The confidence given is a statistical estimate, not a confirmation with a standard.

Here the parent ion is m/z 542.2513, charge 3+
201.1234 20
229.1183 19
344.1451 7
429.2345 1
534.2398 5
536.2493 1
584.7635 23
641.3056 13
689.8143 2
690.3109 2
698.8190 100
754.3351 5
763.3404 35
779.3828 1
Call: VEDITC[Carbamidomethyl]QSC[Carbamidomethyl]KQTR
Confidence in the match: 99%
Runners-up: nothing close
Monoisotopic mass: 1623.7345 Da | Mass error: -1.5 ppm | Explained intensity: 99% | Backbone bonds with an ion: 6 of 12 | Measured neutral mass: 1623.732 Da | Order taken from the database: C6-Q7, S8-R13
Ions assigned: 201.1234 = a2, 229.1183 = b2, 344.1451 = b3, 534.2398 = y8^2, 536.2493 = precursor-H2O^3, 584.7635 = y9^2, 641.3056 = y10^2, 689.8143 = y11-H2O^2, 690.3109 = y11-NH3^2, 698.8190 = y11^2, 754.3351 = y12-H2O^2, 763.3404 = y12^2, 779.3828 = y6

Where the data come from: Experimental condition: run type: standard. The experiment used HCD for fragmentation. These are synthetic peptides, not a digest.